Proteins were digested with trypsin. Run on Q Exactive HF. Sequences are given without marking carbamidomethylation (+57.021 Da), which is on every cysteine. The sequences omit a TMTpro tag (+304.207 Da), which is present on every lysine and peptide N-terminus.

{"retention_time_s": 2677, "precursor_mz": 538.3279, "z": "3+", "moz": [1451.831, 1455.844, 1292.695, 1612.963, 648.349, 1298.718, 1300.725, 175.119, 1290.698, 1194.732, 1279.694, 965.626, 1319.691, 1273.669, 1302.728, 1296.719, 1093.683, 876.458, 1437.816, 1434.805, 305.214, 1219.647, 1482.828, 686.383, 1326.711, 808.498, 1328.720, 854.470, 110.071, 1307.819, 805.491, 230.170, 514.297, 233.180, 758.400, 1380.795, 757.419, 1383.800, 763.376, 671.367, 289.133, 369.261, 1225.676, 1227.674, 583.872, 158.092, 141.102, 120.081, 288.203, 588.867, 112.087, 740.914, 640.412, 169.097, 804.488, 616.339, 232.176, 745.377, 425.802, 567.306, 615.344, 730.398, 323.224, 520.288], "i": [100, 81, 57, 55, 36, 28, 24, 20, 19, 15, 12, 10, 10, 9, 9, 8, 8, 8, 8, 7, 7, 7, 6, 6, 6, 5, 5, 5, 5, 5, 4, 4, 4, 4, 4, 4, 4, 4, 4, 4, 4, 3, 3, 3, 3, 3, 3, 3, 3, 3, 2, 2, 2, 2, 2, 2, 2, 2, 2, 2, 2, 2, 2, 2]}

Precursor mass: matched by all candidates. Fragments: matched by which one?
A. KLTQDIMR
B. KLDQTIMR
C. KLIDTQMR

Choice B (KLDQTIMR).

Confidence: very strong, 99%
Explained peaks:
mz,ion
112.087,imm(R-NH3)
158.092,y1-NH3
175.119,y1
289.133,y2-NH3
305.214,intact tag
369.261,b1 2+
425.802,b2 2+
520.288,y4
588.867,b5-H2O 2+
648.349,y5
763.376,y6
876.458,y7
965.626,b3
1093.683,b4
1194.732,b5
1307.819,b6
1612.963,precursor